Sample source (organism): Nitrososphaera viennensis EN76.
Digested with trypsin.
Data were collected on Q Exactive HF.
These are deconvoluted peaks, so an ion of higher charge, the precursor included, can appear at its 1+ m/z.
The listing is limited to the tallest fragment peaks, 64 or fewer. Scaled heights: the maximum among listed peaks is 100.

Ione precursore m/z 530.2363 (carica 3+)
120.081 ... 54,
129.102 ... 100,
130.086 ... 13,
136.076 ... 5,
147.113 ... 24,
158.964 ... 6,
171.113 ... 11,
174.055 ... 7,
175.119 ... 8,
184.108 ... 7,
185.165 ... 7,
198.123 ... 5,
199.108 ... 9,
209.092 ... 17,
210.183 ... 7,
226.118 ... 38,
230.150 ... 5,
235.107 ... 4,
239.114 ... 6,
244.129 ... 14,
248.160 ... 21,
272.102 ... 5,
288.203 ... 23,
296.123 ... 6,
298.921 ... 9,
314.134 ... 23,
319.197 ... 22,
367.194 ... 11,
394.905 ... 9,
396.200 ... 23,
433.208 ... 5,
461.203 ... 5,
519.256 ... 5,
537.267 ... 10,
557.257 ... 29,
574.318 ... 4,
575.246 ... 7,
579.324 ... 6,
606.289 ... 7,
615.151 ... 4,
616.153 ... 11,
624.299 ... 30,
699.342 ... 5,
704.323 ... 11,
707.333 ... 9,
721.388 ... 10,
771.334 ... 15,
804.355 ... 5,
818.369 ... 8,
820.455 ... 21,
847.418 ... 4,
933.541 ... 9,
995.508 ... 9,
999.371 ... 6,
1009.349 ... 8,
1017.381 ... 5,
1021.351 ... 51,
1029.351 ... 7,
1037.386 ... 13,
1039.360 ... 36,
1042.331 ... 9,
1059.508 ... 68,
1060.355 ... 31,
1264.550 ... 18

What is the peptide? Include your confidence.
{"DKPTDFNM[Oxidation]SW[Dioxidation]ATK": 0.90}

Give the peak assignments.
mz,ion
120.081,F immonium
129.102,y1-H2O
130.086,y1-NH3
147.113,y1
226.118,b2-H2O
230.150,y2-H2O
244.129,b2
248.160,y2
296.123,internal PTD-H2O
314.134,internal PTD
319.197,y3
461.203,internal PTDF
519.256,y4-H2O
537.267,y4
557.257,b5
575.246,internal PTDFN
606.289,y5-H2O
624.299,y5
704.323,b6
707.333,y6-CH4SO
771.334,y6
818.369,b7

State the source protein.
Putative streptogramin lyase (NVIE_003330, A0A060HCR5), residues 142 to 154.

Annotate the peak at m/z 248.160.
That peak, m/z 248.160, is y2: the last 2 residues (TK), charge 1+.

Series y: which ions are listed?
y1, y2, y3, y4, y5 and y6.